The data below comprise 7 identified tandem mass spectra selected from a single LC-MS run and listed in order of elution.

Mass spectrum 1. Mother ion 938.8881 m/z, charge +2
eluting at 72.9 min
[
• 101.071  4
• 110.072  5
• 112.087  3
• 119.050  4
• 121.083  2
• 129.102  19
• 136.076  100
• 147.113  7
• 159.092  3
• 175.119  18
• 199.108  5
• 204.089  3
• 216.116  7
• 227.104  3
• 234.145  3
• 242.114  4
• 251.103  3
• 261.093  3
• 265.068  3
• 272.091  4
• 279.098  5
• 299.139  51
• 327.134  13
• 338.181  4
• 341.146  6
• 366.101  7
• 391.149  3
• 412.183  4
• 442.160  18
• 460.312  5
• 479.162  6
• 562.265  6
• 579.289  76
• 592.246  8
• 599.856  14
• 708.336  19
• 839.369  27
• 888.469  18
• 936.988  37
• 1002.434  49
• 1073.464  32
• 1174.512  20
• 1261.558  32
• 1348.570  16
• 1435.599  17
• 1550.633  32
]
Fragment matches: 175.119 is y1, 338.181 is y2, 579.289 is y5, 708.336 is y6, 839.369 is y7, 1002.434 is y8, 1073.464 is y9, 1174.512 is y10, 1261.558 is y11, 1348.570 is y12, 1435.599 is y13, 1550.633 is y14, 327.134 is b2, 442.160 is b3, 562.265 is y5-17, 299.139 is a2, 199.108 is internal EP-28, 227.104 is internal EP, 242.114 is internal PGS, 251.103 is internal SY, 279.098 is internal YD, 112.087 is Imm-R-17, 136.076 is Imm-Y
Proposed peptide: YYDSSSTAYMEPGSYR (0.99)
Calculated monoisotopic mass: 1875.7621 Da | Error: -0.3 ppm | Bond coverage: 12 of 15 | From protein: Protein transport protein sec16 (SEC16A, A0A8V1A7G0) | Protein positions: 1265-1280 | Species: Gallus gallus | Residues the ladder does not order: P12-S14

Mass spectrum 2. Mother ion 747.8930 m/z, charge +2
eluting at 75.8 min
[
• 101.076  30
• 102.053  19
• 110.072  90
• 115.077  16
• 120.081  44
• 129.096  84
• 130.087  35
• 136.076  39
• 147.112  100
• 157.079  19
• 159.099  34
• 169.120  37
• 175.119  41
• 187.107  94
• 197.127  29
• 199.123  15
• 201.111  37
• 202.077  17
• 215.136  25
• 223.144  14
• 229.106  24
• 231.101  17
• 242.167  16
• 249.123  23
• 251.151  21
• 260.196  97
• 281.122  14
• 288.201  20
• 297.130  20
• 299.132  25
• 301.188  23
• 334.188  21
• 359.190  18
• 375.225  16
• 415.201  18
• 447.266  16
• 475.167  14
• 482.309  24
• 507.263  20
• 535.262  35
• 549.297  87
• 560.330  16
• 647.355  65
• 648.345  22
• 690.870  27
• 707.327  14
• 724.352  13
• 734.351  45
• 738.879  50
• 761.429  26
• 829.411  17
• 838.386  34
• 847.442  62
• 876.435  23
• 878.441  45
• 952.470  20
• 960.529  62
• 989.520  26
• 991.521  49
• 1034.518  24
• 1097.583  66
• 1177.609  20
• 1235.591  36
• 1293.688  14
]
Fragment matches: 147.112 is y1, 260.196 is y2, 375.225 is y3, 734.351 is y6, 847.442 is y7, 960.529 is y8, 1097.583 is y9, 549.297 is y9^2+, 1293.688 is y11, 647.355 is y11^2+, 690.870 is y12^2+, 299.132 is b3, 535.262 is b5, 648.345 is b6, 761.429 is b7, 991.521 is b9, 1235.591 is b11, 130.087 is y1-17, 281.122 is b3-18, 507.263 is a5, 738.879 is prec-18^2+, 197.127 is internal PV, 251.151 is internal HL, 334.188 is internal PVH, 475.167 is internal TEED, 110.072 is Imm-H
Proposed peptide: NSPVHLITEEDLK (0.99)
Calculated monoisotopic mass: 1493.7726 Da | Error: -0.8 ppm | Bond coverage: 11 of 12 | From protein: E3 UFM1-protein ligase 1 (UFL1, Q5ZMG1) | Protein positions: 390-402 | Species: Gallus gallus | Residues the ladder does not order: T8-E9

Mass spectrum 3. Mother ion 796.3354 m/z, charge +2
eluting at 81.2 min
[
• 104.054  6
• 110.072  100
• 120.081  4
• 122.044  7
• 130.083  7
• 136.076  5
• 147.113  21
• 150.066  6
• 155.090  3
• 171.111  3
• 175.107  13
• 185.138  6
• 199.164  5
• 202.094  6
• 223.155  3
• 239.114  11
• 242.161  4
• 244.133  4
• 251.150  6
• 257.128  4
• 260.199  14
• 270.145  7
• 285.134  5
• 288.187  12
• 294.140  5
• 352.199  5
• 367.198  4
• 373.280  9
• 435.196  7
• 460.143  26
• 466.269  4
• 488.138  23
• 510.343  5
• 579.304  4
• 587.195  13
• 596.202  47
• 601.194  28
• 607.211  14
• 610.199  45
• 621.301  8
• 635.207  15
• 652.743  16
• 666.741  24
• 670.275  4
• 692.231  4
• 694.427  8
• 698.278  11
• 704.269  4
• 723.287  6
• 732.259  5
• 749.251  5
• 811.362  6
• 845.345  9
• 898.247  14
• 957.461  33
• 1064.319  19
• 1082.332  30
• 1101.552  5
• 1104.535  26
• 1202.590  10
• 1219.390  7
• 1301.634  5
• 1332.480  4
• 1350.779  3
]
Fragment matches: 147.113 is y1, 260.199 is y2, 373.280 is y3, 510.343 is y4, 694.427 is y6, 957.461 is y9, 1104.535 is y10, 621.301 is y11^2+, 488.138 is b5, 635.207 is b6, 692.231 is b7, 749.251 is b8, 898.247 is b9, 1082.332 is b11, 1219.390 is b12, 610.199 is b12^2+, 1332.480 is b13, 666.741 is b13^2+, 723.287 is b14^2+, 1064.319 is b11-18, 601.194 is b12-18^2+, 460.143 is a5, 607.211 is a6, 223.155 is internal HL-28, 251.150 is internal HL, 285.134 is internal HF, 110.072 is Imm-H, 120.081 is Imm-F
Proposed peptide: GGSC(+45.99)HFGGC(+45.99)PSHLIK (0.99)
Calculated monoisotopic mass: 1590.6564 Da | Error: -0.1 ppm | Bond coverage: 10 of 14 | Residues the ladder does not order: G1-C4, P10-S11

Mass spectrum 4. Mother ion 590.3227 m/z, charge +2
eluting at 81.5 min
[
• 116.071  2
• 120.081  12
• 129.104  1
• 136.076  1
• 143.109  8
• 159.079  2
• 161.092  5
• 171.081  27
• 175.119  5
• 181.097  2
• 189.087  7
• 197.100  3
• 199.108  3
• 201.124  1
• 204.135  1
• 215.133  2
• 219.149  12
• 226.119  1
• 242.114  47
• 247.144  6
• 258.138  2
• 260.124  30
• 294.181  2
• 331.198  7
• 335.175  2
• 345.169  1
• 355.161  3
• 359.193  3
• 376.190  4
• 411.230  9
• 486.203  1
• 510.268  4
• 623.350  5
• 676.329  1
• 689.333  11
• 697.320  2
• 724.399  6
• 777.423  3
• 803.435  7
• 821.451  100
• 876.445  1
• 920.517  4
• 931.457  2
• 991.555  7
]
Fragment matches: 175.119 is y1, 510.268 is y4, 623.350 is y5, 724.399 is y6, 821.451 is y7, 411.230 is y7^2+, 920.517 is y8, 991.555 is y9, 189.087 is b2, 260.124 is b3, 359.193 is b4, 803.435 is y7-18, 242.114 is b3-18, 161.092 is a2, 331.198 is a4, 181.097 is internal PT-18, 199.108 is internal PT, 201.124 is internal LS, 120.081 is Imm-F
Proposed peptide: TSAVPTLSTFR (0.99)
Calculated monoisotopic mass: 1178.6295 Da | Error: +1.1 ppm | Bond coverage: 7 of 10 | Residues the ladder does not order: T1-S2, S8-F10

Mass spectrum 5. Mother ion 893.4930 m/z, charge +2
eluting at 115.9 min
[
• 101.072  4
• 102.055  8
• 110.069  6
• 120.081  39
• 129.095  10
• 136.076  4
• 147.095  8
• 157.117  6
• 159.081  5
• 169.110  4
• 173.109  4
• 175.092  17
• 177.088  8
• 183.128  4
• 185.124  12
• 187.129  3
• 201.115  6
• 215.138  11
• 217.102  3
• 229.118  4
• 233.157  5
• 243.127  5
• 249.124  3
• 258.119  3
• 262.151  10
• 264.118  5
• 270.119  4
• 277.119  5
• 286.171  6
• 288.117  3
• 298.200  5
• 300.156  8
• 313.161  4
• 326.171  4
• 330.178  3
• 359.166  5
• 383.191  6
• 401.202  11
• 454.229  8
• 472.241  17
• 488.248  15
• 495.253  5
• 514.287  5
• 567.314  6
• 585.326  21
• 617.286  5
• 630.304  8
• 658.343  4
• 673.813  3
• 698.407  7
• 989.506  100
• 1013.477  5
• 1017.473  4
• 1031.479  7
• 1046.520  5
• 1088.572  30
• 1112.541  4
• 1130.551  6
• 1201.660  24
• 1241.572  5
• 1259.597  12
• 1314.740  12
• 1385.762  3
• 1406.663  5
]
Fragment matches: 262.151 is y2, 488.248 is y4, 617.286 is y5, 989.506 is y8, 495.253 is y8^2+, 1088.572 is y9, 1201.660 is y10, 1314.740 is y11, 1385.762 is y12, 300.156 is b3, 401.202 is b4, 472.241 is b5, 585.326 is b6, 698.407 is b7, 383.191 is b4-18, 454.229 is b5-18, 567.314 is b6-18, 229.118 is internal LD, 288.117 is internal DTA, 102.055 is Imm-E, 120.081 is Imm-F
Proposed peptide: ALDTALLVPFKEPESR (0.99)
Calculated monoisotopic mass: 1784.9672 Da | Error: +2.3 ppm | Bond coverage: 9 of 15 | From protein: Vav guanine nucleotide exchange factor 1 (LOC107050724, A0A8V0XJF3) | Protein positions: 744-759 | Species: Gallus gallus | Residues the ladder does not order: A1-D3, P9-K11, P13-E14, S15-R16
Likely also present: ELTEEKETAVEFLSSA/2 at m/z 891.94, with 177.088 is y2, 264.118 is y3, 1130.551 is b10, 1259.597 is b11, 1406.663 is b12

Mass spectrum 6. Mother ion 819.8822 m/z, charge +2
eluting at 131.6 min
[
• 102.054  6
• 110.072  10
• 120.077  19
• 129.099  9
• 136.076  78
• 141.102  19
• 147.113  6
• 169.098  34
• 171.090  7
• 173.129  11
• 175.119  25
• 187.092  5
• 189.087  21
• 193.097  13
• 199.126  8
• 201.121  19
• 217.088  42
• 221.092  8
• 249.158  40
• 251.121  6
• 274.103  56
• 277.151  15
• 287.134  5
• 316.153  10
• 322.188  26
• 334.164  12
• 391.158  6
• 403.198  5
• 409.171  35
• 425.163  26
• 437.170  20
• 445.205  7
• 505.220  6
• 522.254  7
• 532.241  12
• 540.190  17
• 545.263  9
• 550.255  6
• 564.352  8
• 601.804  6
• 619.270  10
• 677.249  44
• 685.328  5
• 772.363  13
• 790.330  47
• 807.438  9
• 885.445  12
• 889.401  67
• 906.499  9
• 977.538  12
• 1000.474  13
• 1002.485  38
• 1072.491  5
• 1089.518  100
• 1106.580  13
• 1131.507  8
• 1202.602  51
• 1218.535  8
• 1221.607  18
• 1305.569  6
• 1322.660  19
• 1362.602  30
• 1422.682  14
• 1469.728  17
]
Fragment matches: 175.119 is y1, 322.188 is y2, 685.328 is y5, 772.363 is y6, 885.445 is y7, 1000.474 is y8, 1131.507 is y9, 1218.535 is y10, 1305.569 is y11, 1362.602 is y12, 277.151 is b2, 403.198 is b4-18, 249.158 is a2, 136.076 is Imm-Y
Proposed peptide: YLGSSMDLSTFDFR (0.90)
Calculated monoisotopic mass: 1637.7396 Da | Error: +6.3 ppm | Bond coverage: 10 of 13 | From protein: Methyl-CpG binding domain protein 3 (MBD3, A0A8V1AFX7) | Protein positions: 171-184 | Species: Gallus gallus | Residues the ladder does not order: Y1-L2, T10-D12

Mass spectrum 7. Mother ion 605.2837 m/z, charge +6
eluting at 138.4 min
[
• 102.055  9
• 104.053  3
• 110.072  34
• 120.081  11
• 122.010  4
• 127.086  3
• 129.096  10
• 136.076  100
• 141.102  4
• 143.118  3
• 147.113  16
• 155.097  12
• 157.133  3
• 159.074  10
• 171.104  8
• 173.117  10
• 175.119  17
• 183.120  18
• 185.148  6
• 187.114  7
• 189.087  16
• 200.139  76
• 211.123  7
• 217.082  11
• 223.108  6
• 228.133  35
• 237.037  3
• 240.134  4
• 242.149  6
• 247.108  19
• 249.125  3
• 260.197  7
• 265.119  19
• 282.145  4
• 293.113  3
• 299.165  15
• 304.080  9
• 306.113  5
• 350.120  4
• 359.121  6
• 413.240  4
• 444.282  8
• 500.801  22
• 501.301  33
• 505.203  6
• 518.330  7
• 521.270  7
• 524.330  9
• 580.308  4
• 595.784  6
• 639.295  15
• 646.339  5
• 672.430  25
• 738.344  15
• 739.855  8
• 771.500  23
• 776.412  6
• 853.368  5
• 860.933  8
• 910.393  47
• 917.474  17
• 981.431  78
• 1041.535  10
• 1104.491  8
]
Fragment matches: 175.119 is y1, 524.330 is y4, 776.412 is y6, 1041.535 is y8, 521.270 is y8^2+, 646.339 is y10^2+, 860.933 is y14^2+, 917.474 is y15^2+, 293.113 is b2, 102.055 is a1, 265.119 is a2, 110.072 is Imm-H, 136.076 is Imm-Y
Proposed peptide: EYYSEADASHC(+45.99)IHQILESVNHIHQHDIVHR (0.90)
Calculated monoisotopic mass: 3625.6579 Da | Error: +0.2 ppm | Bond coverage: 8 of 29 | From protein: calcium/calmodulin-dependent protein kinase (CAMK2G, A0A8V0ZB33) | Protein positions: 106-135 | Species: Gallus gallus | Residues the ladder does not order: E1-Y2, Y3-I15, E17-N20, H21-I22, H23-Q24, H25-D26, I27-H29

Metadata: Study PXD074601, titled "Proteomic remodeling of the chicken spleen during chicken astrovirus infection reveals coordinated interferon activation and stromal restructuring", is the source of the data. Taxon: Gallus gallus. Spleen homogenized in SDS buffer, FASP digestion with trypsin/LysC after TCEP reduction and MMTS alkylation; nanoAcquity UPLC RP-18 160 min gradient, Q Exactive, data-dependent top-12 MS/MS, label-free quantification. Conditions of this sample: strain: specific-pathogen-free White Leghorn; material: spleen; time: 4 days post-infection. The peptides result from digestion with trypsin. The peptides were measured on Q Exactive.